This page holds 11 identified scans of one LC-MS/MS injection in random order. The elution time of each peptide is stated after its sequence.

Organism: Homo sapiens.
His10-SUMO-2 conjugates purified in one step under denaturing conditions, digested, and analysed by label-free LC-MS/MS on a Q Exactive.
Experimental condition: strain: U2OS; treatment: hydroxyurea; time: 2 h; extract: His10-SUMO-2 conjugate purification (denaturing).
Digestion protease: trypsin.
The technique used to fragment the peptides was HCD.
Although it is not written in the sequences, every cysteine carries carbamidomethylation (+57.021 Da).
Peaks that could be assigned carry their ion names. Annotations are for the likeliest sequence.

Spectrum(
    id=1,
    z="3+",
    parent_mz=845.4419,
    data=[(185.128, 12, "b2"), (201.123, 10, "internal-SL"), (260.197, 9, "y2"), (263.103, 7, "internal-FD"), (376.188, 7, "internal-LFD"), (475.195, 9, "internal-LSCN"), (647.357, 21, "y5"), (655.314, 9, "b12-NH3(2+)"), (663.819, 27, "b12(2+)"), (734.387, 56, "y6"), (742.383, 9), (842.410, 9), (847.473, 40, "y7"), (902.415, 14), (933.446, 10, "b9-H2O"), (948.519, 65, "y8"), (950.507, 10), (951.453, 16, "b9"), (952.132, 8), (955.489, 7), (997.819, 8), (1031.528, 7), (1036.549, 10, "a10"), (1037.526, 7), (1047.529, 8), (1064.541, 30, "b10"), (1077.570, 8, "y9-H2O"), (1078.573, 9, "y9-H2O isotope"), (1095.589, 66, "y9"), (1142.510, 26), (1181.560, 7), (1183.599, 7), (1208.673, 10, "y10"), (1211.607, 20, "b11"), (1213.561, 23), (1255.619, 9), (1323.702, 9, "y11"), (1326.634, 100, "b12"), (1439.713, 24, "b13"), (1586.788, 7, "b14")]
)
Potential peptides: {"IASSFRDSSLFDIFTLSCNLLK": "99%"}
Eluted at 101.7 min

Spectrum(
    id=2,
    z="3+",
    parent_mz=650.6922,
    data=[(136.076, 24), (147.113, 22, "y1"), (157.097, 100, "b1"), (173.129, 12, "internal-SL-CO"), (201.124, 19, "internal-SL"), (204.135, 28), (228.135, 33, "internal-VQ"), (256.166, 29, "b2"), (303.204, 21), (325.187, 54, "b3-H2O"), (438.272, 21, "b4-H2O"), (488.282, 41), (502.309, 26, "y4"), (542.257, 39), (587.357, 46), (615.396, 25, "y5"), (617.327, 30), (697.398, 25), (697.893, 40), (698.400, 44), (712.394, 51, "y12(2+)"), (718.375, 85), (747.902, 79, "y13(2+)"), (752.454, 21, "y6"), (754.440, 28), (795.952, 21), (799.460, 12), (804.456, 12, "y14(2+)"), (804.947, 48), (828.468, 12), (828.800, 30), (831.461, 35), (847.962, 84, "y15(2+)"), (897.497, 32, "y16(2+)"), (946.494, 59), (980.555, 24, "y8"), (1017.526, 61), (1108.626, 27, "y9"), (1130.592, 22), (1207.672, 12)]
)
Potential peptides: {"[+43.0058]-LVSLASEVQDLHLAQRK": "90%"}
Eluted at 81.9 min

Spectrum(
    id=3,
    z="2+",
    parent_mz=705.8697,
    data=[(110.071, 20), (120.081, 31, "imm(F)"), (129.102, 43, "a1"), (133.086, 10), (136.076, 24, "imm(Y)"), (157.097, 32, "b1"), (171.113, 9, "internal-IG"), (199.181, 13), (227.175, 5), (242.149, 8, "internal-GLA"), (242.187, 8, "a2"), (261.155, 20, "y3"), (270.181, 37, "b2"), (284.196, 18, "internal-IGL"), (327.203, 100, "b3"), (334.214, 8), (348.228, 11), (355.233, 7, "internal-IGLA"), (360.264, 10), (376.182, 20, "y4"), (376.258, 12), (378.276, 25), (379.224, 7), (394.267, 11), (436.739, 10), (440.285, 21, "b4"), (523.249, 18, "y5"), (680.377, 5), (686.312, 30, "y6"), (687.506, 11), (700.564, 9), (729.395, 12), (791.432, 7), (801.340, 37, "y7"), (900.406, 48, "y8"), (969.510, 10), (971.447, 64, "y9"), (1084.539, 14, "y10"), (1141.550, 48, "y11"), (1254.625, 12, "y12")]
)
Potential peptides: {"[+43.0058]-LIGLAVDYFDGGK": "99%"}
Eluted at 102.8 min

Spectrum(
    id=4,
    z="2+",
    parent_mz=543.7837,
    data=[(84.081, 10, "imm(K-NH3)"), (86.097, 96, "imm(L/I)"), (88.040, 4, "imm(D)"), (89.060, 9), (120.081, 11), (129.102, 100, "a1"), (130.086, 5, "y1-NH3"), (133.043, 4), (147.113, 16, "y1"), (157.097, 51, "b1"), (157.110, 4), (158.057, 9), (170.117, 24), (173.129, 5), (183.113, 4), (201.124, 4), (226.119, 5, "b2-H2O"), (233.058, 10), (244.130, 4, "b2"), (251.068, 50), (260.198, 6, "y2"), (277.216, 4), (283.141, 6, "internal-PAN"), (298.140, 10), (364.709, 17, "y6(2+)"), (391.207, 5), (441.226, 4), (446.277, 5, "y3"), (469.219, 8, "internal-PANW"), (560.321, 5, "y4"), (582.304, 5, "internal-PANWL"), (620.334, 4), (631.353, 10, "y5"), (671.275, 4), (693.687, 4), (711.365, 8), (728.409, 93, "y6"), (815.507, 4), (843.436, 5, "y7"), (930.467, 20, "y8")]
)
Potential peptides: {"[+43.0058]-LSDPANWLK": "99%"}
Eluted at 83.5 min

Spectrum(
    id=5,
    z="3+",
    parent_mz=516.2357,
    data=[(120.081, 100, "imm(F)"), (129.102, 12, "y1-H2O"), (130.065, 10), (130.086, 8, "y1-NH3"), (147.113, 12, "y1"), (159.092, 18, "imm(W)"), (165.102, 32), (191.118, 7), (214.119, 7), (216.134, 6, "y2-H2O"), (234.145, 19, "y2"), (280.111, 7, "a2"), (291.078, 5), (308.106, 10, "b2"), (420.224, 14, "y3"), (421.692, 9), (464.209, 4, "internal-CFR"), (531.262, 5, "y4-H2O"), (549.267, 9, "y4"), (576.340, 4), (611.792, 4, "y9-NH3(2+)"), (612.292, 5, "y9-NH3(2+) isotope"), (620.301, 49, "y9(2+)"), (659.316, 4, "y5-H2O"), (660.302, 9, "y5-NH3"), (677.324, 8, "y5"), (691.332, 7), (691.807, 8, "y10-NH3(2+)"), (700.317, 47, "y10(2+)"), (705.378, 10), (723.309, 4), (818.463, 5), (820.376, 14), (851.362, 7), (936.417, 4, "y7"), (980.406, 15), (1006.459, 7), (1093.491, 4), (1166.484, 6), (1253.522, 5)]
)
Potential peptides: {"FCFRCVQEWSK": "99%"}
Eluted at 56.5 min

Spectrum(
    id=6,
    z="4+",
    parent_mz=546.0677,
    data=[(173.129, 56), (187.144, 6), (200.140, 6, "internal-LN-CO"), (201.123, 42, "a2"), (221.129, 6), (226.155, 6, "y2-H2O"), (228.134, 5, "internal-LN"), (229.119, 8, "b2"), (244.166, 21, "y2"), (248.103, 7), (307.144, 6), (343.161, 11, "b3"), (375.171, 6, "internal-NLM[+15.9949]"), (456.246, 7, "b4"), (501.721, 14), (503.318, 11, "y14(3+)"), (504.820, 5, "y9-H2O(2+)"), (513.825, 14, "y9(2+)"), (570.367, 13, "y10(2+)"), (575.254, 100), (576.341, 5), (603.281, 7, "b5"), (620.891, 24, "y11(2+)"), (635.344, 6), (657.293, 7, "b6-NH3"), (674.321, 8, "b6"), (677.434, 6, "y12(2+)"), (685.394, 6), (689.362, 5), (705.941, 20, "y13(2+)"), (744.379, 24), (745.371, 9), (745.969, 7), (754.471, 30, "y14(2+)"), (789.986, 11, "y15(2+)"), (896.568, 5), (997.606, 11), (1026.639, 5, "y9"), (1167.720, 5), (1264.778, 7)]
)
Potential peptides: {"DLNLM[+15.9949]APGLTIQAVRVTKPK": "99%"}
Eluted at 63.1 min

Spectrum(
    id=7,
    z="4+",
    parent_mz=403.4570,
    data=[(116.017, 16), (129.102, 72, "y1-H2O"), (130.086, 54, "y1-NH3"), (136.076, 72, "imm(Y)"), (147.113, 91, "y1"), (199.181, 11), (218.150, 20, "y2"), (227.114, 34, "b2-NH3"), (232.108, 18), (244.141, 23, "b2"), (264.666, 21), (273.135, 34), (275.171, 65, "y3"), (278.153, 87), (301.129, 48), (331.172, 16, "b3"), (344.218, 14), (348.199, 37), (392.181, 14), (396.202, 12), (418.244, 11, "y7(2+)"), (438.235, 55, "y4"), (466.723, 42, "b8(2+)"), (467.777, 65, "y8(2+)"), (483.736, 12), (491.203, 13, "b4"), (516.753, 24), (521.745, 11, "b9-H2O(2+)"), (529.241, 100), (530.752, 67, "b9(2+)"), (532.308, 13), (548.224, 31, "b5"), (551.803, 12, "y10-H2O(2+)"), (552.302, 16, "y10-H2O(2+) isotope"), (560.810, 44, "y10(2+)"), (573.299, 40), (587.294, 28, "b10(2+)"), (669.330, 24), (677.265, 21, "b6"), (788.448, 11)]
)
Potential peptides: {"SRSCGEVRQIYGAK": "99%"}
Eluted at 23.5 min

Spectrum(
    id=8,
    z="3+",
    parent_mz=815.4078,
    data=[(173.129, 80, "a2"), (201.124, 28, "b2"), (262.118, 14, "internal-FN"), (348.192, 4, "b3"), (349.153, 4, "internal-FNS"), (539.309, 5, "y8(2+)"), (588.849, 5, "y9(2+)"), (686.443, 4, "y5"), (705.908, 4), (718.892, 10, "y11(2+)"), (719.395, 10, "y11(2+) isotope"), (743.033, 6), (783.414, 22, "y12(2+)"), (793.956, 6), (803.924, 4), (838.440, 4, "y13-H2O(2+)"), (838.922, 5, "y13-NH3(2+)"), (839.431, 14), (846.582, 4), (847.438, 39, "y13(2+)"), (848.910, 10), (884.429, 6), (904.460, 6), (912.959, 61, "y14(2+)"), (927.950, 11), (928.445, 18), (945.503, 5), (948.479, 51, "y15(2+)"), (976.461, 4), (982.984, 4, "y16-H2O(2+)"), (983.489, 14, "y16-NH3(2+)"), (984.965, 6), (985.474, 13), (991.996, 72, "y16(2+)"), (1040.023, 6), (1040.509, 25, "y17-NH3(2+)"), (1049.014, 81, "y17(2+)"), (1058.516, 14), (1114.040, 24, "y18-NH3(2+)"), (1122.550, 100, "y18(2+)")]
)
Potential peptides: {"SIFNSAMQEMEVYVENIRRK": "99%"}
Eluted at 91.7 min

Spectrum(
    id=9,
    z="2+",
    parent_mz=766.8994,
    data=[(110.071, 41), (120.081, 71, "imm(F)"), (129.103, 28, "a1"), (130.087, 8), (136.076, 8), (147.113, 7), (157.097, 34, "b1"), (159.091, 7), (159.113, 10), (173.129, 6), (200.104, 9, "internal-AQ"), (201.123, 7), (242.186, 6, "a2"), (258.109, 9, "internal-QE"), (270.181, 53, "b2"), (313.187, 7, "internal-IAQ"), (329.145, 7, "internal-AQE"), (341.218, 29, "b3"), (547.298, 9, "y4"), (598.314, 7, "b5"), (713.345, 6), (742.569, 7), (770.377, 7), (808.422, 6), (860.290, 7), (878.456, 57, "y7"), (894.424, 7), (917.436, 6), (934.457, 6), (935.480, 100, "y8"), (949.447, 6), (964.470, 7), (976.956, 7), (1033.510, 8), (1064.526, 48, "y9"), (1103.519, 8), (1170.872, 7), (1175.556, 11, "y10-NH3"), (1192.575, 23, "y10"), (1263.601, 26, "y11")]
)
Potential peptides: {"[+43.0058]-LIAQEGPSFLQMR": "99%"}
Eluted at 87.9 min

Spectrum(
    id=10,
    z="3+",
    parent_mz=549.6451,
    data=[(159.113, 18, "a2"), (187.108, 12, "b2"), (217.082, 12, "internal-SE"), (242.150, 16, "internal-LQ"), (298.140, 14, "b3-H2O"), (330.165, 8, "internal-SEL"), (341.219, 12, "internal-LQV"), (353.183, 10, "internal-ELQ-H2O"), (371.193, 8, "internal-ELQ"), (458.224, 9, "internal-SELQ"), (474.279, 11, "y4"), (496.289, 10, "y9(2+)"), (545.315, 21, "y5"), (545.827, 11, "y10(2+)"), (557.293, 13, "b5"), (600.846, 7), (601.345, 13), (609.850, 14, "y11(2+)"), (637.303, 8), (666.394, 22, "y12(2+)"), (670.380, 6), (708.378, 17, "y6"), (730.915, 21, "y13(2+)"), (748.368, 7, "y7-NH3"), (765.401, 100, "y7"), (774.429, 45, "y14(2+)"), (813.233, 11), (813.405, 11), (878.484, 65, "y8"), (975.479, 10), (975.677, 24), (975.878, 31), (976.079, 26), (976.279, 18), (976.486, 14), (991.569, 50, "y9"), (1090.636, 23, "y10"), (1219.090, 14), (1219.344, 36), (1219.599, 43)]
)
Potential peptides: {"VSELQVLLGYAGRNK": "99%"}
Eluted at 73.1 min

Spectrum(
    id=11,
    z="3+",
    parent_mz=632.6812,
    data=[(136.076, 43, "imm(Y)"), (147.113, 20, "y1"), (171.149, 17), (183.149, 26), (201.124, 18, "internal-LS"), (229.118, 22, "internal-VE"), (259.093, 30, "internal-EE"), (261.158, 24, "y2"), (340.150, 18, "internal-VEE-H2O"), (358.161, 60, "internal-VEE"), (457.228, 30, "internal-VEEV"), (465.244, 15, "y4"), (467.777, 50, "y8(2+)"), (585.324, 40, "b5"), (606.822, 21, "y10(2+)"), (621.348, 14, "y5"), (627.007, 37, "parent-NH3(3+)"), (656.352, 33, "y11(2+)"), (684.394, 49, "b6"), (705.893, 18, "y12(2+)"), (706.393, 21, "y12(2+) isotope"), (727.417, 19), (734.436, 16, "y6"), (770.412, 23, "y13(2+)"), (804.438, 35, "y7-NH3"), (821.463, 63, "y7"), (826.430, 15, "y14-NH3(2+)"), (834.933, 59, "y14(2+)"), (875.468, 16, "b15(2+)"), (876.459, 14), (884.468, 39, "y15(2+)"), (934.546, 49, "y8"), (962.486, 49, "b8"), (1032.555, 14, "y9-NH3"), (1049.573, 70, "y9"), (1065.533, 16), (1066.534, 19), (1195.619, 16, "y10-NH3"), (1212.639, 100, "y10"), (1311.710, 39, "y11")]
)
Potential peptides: {"KVEEVVYDLSIRGFNK": "99%"}
Eluted at 61.9 min